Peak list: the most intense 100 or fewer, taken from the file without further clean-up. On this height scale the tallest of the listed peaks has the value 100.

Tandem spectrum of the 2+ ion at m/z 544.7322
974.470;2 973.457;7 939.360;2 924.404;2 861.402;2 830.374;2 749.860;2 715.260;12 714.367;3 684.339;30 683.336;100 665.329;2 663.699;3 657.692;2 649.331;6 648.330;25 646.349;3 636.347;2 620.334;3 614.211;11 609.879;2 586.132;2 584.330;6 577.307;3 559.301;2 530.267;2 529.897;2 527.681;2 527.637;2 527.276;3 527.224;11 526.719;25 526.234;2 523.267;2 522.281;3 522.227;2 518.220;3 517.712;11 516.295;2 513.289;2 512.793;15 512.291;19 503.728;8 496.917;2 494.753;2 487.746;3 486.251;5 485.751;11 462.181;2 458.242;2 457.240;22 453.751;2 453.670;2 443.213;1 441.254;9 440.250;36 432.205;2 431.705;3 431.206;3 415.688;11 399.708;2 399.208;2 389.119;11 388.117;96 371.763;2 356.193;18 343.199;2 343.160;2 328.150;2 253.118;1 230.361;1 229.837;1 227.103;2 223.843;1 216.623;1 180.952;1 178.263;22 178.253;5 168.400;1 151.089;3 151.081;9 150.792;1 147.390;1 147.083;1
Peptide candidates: {"EEM[+15.9949]PETSHL": "very high"}
PTMs: oxidation on M3
Elemental formula: C44H69N11O19S
Calculated mass: 1087.4492 Da
Mass error: +0.6 ppm
Explained intensity: 49%
Bonds covered: 4 of 8
From protein: Serine/threonine-protein phosphatase 4 regulatory subunit 3B (PPP4R3B, Q5MIZ7)
Location: 123-131
Assignments:
ion	m/z
y6	683.336
b3-H2O	388.117
y6 13C	684.339
y4	457.240
y3	356.193
b6-H2O	715.260
y7^2+	415.688
b3-H2O 13C	389.119
b5-H2O	614.211
internal PET	328.150
y6-H2O	665.329
internal PE	227.103
y7	830.374
y4 13C	458.242
b8-H2O	939.360
Apparently also in the isolation window: ILM[+15.9949]HHPPQV (2+), giving y3 343.199, y4 440.250, y5 577.307, b5 648.330, y6 714.367, y7 861.402

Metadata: The specimen is from Homo sapiens. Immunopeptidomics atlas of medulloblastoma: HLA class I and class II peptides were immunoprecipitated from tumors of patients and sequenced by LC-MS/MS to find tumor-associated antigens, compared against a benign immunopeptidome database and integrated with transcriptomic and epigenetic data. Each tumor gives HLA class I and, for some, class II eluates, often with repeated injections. Recorded for this sample: material: brain tumor tissue; clinical group: medulloblastoma; extract: HLA class I immunoprecipitation (W6/32). The spectra come from peptides that were not subjected to protease digestion. Spectra were recorded on Orbitrap Fusion Lumos using CID fragmentation.